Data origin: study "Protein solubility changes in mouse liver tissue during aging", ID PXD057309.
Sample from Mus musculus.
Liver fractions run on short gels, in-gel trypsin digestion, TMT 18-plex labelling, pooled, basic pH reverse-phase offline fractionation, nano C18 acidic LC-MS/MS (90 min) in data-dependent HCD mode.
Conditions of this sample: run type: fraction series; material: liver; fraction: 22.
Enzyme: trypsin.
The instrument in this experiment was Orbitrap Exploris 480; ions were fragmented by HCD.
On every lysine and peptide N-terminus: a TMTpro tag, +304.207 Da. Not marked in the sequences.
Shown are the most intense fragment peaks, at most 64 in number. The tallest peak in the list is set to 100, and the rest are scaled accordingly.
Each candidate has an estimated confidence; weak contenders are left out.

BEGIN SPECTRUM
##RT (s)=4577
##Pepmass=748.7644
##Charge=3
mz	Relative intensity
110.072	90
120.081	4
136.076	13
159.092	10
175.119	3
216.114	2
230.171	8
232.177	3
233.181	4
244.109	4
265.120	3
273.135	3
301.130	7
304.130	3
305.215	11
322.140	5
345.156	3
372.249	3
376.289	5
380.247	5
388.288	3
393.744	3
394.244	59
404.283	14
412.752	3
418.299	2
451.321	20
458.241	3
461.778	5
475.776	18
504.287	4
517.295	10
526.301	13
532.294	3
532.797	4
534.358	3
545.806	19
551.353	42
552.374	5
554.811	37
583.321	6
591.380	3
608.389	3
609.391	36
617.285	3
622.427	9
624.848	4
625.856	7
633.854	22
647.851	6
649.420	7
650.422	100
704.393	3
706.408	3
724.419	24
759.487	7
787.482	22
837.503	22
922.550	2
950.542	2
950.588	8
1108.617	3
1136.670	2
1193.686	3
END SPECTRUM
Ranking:
  VFVHYTGWLLDGTK, probability 0.99
Chemical formula: C95[13C]14H164N20[15N]4O26; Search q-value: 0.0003; Protein: Peptidyl-prolyl cis-trans isomerase FKBP4 (Fkbp4, P30416); Position in protein: 53-66; Taxon: Mus musculus; Observed mass: 2243.271 Da
What each peak is: 110.072 -> immonium H, 120.081 -> immonium F, 136.076 -> immonium Y, 159.092 -> immonium W, 216.114 -> internal-GW-CO, 244.109 -> internal-GW, 265.120 -> internal-YT, 273.135 -> internal-HY-CO, 301.130 -> internal-HY, 304.130 -> internal-YTG-H2O, 305.215 -> cleaved tag, 322.140 -> internal-YTG, 345.156 -> internal-TGW, 376.289 -> a1, 394.244 -> b4²⁺, 404.283 -> b1, 451.321 -> y1, 458.241 -> internal-TGWL, 475.776 -> b5²⁺, 517.295 -> b6-H2O²⁺, 526.301 -> b6²⁺, 532.294 -> y11³⁺, 534.358 -> y2-H2O, 545.806 -> b7-H2O²⁺, 551.353 -> b2, 552.374 -> y2, 554.811 -> b7²⁺, 591.380 -> y3-H2O, 609.391 -> y3, 622.427 -> a3, 647.851 -> b8²⁺, 650.422 -> b3, 704.393 -> b9²⁺, 706.408 -> y4-H2O, 724.419 -> y4, 759.487 -> a4, 787.482 -> b4, 837.503 -> y5, 922.550 -> a5, 950.542 -> b5, 950.588 -> y6, 1108.617 -> b7, 1136.670 -> y7, 1193.686 -> y8